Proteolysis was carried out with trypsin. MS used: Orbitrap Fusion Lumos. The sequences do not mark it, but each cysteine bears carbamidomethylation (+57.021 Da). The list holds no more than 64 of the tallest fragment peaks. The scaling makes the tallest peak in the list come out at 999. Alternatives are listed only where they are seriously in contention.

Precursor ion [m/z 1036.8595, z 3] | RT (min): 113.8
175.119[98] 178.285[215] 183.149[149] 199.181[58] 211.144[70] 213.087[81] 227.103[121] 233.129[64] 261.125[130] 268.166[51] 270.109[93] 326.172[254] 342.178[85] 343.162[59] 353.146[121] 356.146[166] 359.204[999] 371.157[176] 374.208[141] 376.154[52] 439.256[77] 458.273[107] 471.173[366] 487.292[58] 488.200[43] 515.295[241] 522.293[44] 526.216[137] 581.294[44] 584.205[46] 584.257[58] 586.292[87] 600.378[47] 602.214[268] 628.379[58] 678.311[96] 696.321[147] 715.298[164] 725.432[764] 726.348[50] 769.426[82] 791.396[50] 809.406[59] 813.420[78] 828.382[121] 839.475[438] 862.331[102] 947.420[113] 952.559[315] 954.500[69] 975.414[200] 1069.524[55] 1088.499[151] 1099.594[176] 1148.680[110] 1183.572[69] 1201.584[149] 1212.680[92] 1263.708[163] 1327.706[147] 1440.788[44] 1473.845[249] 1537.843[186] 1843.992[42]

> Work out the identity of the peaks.
175.119 y1, 359.204 y3, 458.273 y4, 515.295 y5, 628.379 y6, 725.432 y7, 839.475 y8, 952.559 y9, 1099.594 y10, 1212.680 y11, 1327.706 y12, 1440.788 y13, 1537.843 y14, 769.426 y14^2+, 954.500 y18^2+, 828.382 b7, 1088.499 b9, 1201.584 b10, 342.178 y3-NH3, 1148.680 y11-CH4SO, 1263.708 y12-CH4SO, 1473.845 y14-CH4SO, 1843.992 y18-CH4SO, 1183.572 b10-H2O, 199.181 a2, 183.149 int LP-CO, 211.144 int LP, 213.087 int PD, 227.103 int PE, 233.129 int PY-CO, 261.125 int PY, 268.166 int PLG, 270.109 int PDG, 326.172 int LPD, 356.146 int PEE, 371.157 int PDGT, 374.208 int PYL, 376.154 int DIM[+15.9949], 439.256 int PIDI, 471.173 int PEED, 581.294 int PDGTPI, 586.292 int PYLPD, 602.214 int PEEDM

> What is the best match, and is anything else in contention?
ILPEEDMPYLPDGTPIDIM[+15.9949]LNPLGVPSR, highly likely